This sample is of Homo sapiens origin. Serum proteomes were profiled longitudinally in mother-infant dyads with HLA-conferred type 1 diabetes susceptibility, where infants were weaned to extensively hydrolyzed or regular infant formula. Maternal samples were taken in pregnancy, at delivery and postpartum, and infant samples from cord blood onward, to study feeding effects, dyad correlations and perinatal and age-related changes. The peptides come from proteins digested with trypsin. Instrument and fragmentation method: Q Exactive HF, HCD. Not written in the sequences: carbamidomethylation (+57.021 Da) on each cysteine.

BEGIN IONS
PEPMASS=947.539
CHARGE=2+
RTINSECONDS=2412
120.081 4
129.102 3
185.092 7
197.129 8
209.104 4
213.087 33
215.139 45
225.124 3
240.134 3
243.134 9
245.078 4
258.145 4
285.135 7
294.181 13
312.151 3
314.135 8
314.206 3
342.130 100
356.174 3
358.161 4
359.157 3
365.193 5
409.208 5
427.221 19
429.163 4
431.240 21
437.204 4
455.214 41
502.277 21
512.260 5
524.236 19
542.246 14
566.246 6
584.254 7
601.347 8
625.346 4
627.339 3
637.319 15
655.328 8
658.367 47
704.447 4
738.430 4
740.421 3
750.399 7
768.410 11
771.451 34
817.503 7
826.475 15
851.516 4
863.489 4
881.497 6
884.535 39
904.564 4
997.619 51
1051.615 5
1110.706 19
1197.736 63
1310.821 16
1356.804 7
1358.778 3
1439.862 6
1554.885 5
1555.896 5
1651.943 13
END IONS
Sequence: EIPDEISILLLGVAHFK - near certain
Molecular formula: C89H144N20O25
Calculated mass: 1893.0612 Da
Source protein: Pigment epithelium-derived factor (SERPINF1, P36955)
Species: Homo sapiens
Measured neutral mass: 1893.063 Da
Order taken from the database: E1-I2, F16-K17
Peak identities:
- 120.081: immonium F
- 129.102: y1-H2O
- 185.092: internal PD-CO
- 209.104: internal AH
- 213.087: internal PD
- 215.139: a2
- 225.124: b2-H2O
- 243.134: b2
- 245.078: internal DE
- 285.135: internal HF
- 294.181: y2
- 314.206: internal ISI
- 342.130: internal PDE
- 356.174: internal AHF
- 358.161: internal DEI
- 365.193: internal GVAH
- 427.221: a4
- 431.240: y3
- 437.204: b4-H2O
- 455.214: b4
- 502.277: y4
- 542.246: internal PDEIS
- 566.246: b5-H2O
- 584.254: b5
- 601.347: y5
- 655.328: internal PDEISI
- 658.367: y6
- 771.451: y7
- 826.475: y15²⁺
- 884.535: y8
- 997.619: y9
- 1110.706: y10
- 1197.736: y11
- 1310.821: y12
- 1439.862: y13
- 1554.885: y14
- 1555.896: y14 13C
- 1651.943: y15